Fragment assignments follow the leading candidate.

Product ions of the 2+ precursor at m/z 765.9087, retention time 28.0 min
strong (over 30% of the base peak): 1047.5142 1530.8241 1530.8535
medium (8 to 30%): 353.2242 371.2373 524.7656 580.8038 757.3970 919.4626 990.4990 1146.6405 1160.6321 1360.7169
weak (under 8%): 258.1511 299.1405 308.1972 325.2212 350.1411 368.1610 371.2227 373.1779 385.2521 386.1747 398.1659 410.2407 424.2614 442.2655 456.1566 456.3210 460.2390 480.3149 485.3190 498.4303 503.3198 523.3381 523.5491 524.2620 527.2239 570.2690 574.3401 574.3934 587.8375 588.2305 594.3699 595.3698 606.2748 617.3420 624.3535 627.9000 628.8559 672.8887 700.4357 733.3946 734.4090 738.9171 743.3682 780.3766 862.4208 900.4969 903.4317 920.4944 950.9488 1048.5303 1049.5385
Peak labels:
733.39  y6
862.42  y7
919.46  y8
460.24  y8++
990.50  y9
1047.51  y10
524.26  y10++
580.80  y11++
1360.72  y13
258.15  b3
371.22  b4
353.22  b4-H2O
523.34  b6-H2O
594.37  b7-H2O
757.40  precursor-NH3++
1530.82  precursor
Best match: AVSLLGAGETEEAKR
Estimated confidence: 0.99
PTMs: none
Theoretical neutral mass: 1529.8049 Da
Explained intensity: 47%
Bonds covered: 8 of 14
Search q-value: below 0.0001
Order not shown by the fragments: A1-V2, T10-R15

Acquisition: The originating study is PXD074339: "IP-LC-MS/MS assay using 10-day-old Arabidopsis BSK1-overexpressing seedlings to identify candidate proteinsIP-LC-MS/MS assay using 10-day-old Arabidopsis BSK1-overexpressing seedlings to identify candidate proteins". Sample organism: Arabidopsis thaliana. Sample conditions: material: seedlings; time: 10 days; extract: anti-GFP immunoprecipitation. The sample was digested using trypsin. These are CID spectra acquired on timsTOF Pro.